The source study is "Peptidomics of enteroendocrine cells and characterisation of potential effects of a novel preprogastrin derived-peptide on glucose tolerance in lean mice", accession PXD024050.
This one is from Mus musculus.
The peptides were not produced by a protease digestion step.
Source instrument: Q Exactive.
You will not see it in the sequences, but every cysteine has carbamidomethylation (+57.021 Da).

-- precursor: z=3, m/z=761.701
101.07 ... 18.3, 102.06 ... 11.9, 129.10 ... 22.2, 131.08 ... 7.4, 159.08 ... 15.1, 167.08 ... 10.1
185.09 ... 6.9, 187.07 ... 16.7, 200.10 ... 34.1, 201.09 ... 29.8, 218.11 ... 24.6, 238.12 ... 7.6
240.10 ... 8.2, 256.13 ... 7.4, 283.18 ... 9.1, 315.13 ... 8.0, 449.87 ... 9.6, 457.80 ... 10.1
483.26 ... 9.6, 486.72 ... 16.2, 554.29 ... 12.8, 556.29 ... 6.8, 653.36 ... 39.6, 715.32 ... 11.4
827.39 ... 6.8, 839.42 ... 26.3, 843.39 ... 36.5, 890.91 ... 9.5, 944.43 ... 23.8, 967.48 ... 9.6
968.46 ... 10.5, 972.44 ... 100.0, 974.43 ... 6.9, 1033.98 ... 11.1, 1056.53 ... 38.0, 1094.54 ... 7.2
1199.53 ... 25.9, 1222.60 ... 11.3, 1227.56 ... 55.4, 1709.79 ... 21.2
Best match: SAERSPSQEPSAPGKAEAVGEQA
Confidence: 90%
Formula: C93H151N29O38; Matched intensity: 66%; Backbone bonds with an ion: 6 of 22; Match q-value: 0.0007; Species: Mus musculus
Fragment assignments:
b9: 972.44
b12: 1227.56
y11: 1056.53
b8: 843.39
y2-H2O: 200.10
y2-NH3: 201.09
y2: 218.11
b17: 1709.79
imm Q: 101.07
internal GE: 187.07
b9²⁺: 486.72
b2: 159.08
internal PGKAEA: 554.29
imm E: 102.06
internal SP-H2O: 167.08
internal PGKAE: 483.26
internal PGK: 283.18
internal GEQ: 315.13
internal PSA-H2O: 238.12
internal PSA: 256.13
a2: 131.08
internal SP: 185.09